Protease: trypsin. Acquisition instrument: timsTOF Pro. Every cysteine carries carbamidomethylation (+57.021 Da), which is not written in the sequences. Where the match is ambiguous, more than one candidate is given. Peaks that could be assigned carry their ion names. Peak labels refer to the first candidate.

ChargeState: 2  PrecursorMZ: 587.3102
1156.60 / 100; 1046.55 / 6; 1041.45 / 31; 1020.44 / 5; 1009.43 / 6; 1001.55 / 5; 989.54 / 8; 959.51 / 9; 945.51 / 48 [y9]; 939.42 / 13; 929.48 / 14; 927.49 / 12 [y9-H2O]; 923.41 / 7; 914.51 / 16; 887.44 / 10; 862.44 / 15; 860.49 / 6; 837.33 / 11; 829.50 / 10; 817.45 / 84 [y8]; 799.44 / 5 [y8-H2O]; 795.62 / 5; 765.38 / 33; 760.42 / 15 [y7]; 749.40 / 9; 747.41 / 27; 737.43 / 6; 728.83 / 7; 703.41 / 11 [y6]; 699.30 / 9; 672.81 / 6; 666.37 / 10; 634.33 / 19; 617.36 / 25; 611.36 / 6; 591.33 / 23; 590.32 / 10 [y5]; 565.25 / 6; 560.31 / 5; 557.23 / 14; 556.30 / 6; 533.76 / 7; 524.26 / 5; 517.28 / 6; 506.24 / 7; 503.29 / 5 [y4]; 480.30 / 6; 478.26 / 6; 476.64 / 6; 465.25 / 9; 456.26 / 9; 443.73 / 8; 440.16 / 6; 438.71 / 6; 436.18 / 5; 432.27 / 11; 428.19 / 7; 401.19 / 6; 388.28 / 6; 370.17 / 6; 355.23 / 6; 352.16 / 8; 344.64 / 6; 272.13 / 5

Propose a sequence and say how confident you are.
DIQGGISNLTR
P(correct): 99%
Alternatives: none

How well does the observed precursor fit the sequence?
Compared with the calculated m/z (587.3148), the error amounts to -7.7 ppm.

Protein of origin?
2-oxoglutarate reductase (PDIGIT_LOCUS6385, A0A9W4UEP3), residues 7 to 17.